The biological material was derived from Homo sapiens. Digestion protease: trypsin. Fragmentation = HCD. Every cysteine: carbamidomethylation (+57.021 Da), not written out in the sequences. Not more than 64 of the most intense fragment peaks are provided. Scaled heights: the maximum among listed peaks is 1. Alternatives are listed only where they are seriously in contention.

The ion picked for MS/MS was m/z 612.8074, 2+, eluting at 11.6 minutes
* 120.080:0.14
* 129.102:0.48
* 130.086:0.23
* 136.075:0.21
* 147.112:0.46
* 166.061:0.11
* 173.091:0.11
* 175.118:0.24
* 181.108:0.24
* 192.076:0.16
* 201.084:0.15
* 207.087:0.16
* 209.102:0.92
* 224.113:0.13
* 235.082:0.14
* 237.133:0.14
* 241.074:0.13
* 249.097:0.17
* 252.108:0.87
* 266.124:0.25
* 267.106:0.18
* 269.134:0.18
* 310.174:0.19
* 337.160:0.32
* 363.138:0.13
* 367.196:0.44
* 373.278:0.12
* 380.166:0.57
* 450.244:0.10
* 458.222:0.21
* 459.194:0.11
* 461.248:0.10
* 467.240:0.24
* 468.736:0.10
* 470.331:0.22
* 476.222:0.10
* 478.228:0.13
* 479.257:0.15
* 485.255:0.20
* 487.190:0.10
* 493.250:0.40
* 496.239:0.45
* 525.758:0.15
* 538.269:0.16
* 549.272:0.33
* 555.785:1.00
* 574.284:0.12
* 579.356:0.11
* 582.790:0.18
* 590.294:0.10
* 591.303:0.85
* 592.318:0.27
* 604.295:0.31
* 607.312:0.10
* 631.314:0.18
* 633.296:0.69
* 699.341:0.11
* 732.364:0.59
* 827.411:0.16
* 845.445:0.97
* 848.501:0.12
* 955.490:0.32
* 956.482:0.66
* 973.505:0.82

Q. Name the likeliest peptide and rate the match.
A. (+43.01)-AHQLVHEGYK (confidence 99%)

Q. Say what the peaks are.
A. y1-H2O at 129.102, y1-NH3 at 130.086, Y immonium at 136.075, y1 at 147.112, a2 at 224.113, int VH at 237.133, int HE-H2O at 249.097, b2 at 252.108, int HQ at 266.124, int HE at 267.106, y2 at 310.174, b3-NH3 at 363.138, y3 at 367.196, b3 at 380.166, b8^2+ at 458.222, b4-NH3 at 476.222, y4-H2O at 478.228, int LVHE at 479.257, int HEGY at 487.190, b4 at 493.250, y4 at 496.239, y9^2+ at 555.785, b5 at 592.318, parent-NH3^2+ at 604.295, y5 at 633.296, y6 at 732.364, y7 at 845.445, y8-H2O at 955.490, y8-NH3 at 956.482, y8 at 973.505

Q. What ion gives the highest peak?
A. The peak at m/z 555.785 is y9^2+: the last 9 residues (HQLVHEGYK), charge 2+.